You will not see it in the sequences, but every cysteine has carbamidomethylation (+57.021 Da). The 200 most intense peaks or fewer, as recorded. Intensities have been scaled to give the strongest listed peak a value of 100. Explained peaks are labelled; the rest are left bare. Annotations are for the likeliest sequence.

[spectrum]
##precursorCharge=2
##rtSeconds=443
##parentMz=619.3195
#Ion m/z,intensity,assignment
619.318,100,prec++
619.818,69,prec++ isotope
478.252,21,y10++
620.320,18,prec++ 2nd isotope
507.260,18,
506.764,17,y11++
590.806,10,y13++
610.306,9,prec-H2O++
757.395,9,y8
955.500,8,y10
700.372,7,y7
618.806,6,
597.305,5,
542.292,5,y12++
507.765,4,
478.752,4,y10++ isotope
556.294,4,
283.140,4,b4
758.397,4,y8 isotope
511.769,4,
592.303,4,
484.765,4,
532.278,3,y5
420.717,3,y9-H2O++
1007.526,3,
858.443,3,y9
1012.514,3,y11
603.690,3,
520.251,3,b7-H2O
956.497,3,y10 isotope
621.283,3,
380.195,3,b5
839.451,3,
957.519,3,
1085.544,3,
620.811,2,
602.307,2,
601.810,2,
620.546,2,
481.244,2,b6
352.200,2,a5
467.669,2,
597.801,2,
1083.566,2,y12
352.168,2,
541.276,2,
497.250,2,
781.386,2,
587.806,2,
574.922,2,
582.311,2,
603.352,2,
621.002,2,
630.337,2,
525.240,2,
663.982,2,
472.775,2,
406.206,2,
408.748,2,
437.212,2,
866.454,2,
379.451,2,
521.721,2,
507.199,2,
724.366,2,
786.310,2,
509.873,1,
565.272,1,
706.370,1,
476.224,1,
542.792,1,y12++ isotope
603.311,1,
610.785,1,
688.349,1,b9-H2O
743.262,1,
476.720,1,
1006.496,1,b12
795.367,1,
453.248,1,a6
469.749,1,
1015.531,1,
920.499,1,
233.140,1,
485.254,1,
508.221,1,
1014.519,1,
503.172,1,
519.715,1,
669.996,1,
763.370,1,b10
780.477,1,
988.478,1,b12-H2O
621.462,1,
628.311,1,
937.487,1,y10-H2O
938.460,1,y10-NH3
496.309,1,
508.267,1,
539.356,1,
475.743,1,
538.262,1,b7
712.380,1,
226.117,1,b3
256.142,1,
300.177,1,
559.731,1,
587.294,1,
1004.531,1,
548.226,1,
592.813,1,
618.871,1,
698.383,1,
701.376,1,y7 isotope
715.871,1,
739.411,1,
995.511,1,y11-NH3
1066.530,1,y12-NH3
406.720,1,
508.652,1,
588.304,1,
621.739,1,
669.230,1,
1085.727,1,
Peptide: GPAGPTGPAGKDGR [0.99]
Elemental formula: C51H84N18O18; Monoisotopic mass: 1236.6211 Da; Intensity explained: 67%; Backbone bonds with an ion: 10 of 13; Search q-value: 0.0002; Residues the ladder does not order: P8-A9, K11-D12, G13-R14

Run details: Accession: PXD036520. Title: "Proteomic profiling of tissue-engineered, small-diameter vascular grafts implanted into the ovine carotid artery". Biological source: Ovis aries. Proteomic profiling of biodegradable small-diameter tissue-engineered vascular grafts explanted from the sheep carotid artery after long-term implantation, to find molecular signatures of graft remodelling or failure. Grafts are compared with intact contralateral carotid arteries from the same animals. Protein digestion was performed with trypsin. The mass spectrometer was timsTOF Pro.